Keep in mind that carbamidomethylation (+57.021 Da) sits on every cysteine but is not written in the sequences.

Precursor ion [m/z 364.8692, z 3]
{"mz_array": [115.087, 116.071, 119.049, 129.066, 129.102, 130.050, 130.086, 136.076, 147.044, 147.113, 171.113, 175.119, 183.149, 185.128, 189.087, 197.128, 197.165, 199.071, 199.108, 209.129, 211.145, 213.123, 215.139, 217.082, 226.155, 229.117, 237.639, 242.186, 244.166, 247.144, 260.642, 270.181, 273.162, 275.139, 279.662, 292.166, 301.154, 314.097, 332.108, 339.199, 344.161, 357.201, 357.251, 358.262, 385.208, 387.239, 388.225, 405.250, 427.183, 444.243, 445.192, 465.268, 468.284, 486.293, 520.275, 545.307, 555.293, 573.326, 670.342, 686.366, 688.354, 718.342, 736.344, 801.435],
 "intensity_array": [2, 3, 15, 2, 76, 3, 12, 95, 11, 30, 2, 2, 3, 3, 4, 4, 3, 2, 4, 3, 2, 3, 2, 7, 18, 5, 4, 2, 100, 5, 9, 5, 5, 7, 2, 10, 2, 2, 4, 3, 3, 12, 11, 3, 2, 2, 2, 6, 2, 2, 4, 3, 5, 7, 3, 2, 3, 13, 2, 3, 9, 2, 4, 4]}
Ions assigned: y1 = 147.113 | y2 = 244.166 | y3 = 357.251 | y4 = 486.293 | y5 = 573.326 | y6 = 688.354 | y7 = 801.435 | y8 2+ = 465.268 | b2 = 292.166 | b3 = 405.250 | b4 = 520.275 | b4 2+ = 260.642 | y1-H2O = 129.102 | y1-NH3 = 130.086 | y2-H2O = 226.155 | y4-H2O = 468.284 | y6-H2O = 670.342 | b2-NH3 = 275.139 | b3-H2O = 387.239 | b3-NH3 = 388.225 | b6-H2O = 718.342 | internal LP-CO = 183.149 | internal SE-CO = 189.087 | internal SE-H2O = 199.071 | internal LP = 211.145 | internal SE = 217.082 | internal LN(deam) = 229.117 | internal KL = 242.186 | internal N(deam)SE-H2O = 314.097 | internal N(deam)SE = 332.108 | internal KLN(deam)S = 444.243 | internal LN(deam)SE = 445.192 | imm. Y = 136.076
First choice: YKLN(deam)SELPK
Chance of being right: 99%
Chemical formula: C50H81N11O16
Monoisotopic mass: 1091.5863 Da
Error: -0.5 ppm
Explained intensity: 79%
Backbone bonds with an ion: 8 of 8
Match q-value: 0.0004
Protein: Laminin subunit alpha-3 (LAMA3, Q16787)
Protein positions: 2658-2666
Measured neutral mass: 1091.586 Da
Order not fixed by the main ion series: none

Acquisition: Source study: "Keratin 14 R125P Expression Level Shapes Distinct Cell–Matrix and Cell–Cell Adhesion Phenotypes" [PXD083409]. The sample is from Homo sapiens. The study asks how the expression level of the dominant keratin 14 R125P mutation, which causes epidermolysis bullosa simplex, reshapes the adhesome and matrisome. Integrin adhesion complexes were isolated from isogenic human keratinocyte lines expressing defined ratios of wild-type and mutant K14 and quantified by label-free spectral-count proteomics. Experimental condition: material: integrin adhesion complexes from keratinocytes; time: 72 h culture; extract: DTBP-crosslinked integrin adhesion complex isolation, in-gel trypsin digestion. Digest: trypsin. Instrument = Q Exactive HF.